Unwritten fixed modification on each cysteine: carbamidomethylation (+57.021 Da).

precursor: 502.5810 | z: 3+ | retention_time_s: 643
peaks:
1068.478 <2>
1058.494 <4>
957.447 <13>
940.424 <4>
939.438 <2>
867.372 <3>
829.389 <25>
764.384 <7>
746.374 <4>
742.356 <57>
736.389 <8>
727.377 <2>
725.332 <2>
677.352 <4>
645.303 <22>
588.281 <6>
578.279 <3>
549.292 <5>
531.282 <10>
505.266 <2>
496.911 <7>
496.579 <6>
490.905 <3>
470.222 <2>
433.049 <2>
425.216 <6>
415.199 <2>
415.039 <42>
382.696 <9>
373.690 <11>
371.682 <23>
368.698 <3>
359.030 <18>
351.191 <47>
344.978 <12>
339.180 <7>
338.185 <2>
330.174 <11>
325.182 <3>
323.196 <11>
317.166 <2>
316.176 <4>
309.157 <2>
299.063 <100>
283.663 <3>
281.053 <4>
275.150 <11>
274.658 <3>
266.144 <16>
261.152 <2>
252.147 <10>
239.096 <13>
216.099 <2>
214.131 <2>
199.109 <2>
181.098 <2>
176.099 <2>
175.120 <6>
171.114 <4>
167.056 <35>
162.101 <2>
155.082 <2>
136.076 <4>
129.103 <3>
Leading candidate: RGHPTQSPGYSYR
Reliability: 0.99
Mods: none; Explained intensity: 58%; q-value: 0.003; Protein's organism: Homo sapiens; Precursor neutral mass: 1504.721 Da; Specificity: one end was not made by the enzyme; Order not shown by the fragments: R1-G2
Peak annotations:
mz,ion
175.12,y1
338.19,y2
425.22,y3
588.28,y4
645.30,y5
742.36,y6
371.68,y6++
829.39,y7
415.20,y7++
957.45,y8
1058.49,y9
578.28,y10++
214.13,b2
351.19,b3
176.10,b3++
549.29,b5
275.15,b5++
677.35,b6
339.18,b6++
764.38,b7
382.70,b7++
725.33,y6-NH3
939.44,y8-H2O
940.42,y8-NH3
470.22,y8-H2O++
531.28,b5-H2O
266.14,b5-H2O++
330.17,b6-H2O++
746.37,b7-H2O
373.69,b7-H2O++
323.20,a3
736.39,a7
496.58,prec-H2O+++
496.91,prec-NH3+++
155.08,PG internal
171.11,PT-CO internal
181.10,PT-H2O internal
199.11,PT internal
216.10,QS internal
136.08,immonium Y

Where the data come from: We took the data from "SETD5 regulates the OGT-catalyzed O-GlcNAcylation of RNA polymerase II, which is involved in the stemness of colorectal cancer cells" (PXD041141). The sample under study is from Homo sapiens. The study asks how SETD5 drives stemness of colorectal cancer cells and whether it mediates OGT-catalyzed O-GlcNAcylation of RNA polymerase II. For mass spectrometry, Flag-tagged SETD5 was expressed in HEK293T cells together with OGT under OGA inhibitor (Thiamet-G) treatment, immunoprecipitated, and gel-digested to map its O-GlcNAcylation sites. The sample: material: cells; genotype: overexpression of Flag-tagged SETD5 and OGT; treatment: Thiamet-G (OGA inhibitor); extract: anti-FLAG immunoprecipitation, SETD5 gel band in-gel tryptic digest. Digestion: trypsin. Precursors were fragmented using HCD; instrument: Orbitrap Fusion Lumos.